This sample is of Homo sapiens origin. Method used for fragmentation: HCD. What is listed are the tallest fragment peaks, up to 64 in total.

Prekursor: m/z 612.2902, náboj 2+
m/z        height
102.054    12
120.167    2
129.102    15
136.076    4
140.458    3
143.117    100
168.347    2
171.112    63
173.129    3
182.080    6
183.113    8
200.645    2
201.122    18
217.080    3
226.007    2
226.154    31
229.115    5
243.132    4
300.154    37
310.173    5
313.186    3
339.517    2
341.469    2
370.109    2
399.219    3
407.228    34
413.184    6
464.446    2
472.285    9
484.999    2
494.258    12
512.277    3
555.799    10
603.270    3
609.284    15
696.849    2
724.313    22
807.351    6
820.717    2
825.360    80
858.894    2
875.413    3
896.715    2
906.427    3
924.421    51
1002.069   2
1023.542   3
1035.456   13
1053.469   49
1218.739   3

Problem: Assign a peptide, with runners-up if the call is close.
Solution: GLEVTDDSPKY (0.99)

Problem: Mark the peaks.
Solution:
m/z 182.080: y1
m/z 310.173: y2
m/z 407.228: y3
m/z 494.258: y4
m/z 609.284: y5
m/z 724.313: y6
m/z 825.360: y7
m/z 413.184: y7²⁺
m/z 924.421: y8
m/z 1053.469: y9
m/z 171.112: b2
m/z 300.154: b3
m/z 399.219: b4
m/z 807.351: y7-H2O
m/z 1035.456: y9-H2O
m/z 143.117: a2
m/z 173.129: internal VT-CO
m/z 183.113: internal VT-H2O
m/z 201.122: internal VT
m/z 217.080: internal TD
m/z 226.154: internal PK
m/z 229.115: internal EV
m/z 243.132: internal LE
m/z 313.186: internal SPK
m/z 102.054: immonium E
m/z 136.076: immonium Y

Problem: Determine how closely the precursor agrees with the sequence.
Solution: The deviation from the calculated m/z of 612.2932 is -4.8 ppm.

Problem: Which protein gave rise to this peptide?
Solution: Alanine--tRNA ligase, cytoplasmic (AARS1, P49588), residues 477 to 487.